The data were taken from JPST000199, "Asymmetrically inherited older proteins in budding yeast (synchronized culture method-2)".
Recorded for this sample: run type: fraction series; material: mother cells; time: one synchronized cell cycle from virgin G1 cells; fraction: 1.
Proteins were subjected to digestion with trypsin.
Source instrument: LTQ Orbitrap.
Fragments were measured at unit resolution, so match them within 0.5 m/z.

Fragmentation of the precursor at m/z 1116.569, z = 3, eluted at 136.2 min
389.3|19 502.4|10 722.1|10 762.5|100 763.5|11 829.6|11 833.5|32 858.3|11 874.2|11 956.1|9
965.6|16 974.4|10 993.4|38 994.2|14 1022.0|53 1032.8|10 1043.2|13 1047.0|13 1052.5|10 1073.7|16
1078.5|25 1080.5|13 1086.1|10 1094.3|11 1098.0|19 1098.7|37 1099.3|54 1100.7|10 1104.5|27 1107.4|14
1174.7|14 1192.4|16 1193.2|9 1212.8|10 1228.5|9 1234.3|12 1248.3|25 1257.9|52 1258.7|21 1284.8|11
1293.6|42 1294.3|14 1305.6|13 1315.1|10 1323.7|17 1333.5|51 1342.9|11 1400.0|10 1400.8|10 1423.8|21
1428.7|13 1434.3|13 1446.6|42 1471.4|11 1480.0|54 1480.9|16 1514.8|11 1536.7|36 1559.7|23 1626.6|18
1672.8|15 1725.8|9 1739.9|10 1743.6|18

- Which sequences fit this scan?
  TQDEEVGDGTTTVIILAGEILAQC[Carbamidomethyl]APYLIEK
Certainty: confident

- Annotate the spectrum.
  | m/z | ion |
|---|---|
| 389.3 | y3 |
| 502.4 | y4 |
| 762.5 | y6 |
| 763.5 | y6 13C |
| 829.6 | y15-18^2 |
| 833.5 | y7 |
| 874.2 | b8 |
| 965.6 | b19^2 |
| 993.4 | y8 |
| 1022.0 | b20^2 |
| 1078.5 | b21^2 |
| 1234.3 | b12 |
| 1257.9 | b24^2 |
| 1284.8 | b25-18^2 |
| 1293.6 | b25^2 |
| 1305.6 | y11 |
| 1323.7 | y25^2 |
| 1333.5 | b13 |
| 1400.8 | y12-18 |
| 1423.8 | b27^2 |
| 1428.7 | y27-18^2 or b14-18 |
| 1446.6 | b14 |
| 1471.4 | b28-18^2 |
| 1480.0 | b28^2 |
| 1536.7 | b29^2 |
| 1559.7 | b15 |
| 1672.8 | b16 |
| 1725.8 | b17-18 |

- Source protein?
  T-complex protein 1 subunit gamma (CCT3, P39077), residues 84 to 114.

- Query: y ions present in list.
  y3, y4, y6, y7, y8, y11 and y25.

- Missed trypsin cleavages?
  It has none.

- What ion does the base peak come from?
  For m/z 762.5, the assignment is y6: the last 6 residues (PYLIEK), charge 1+.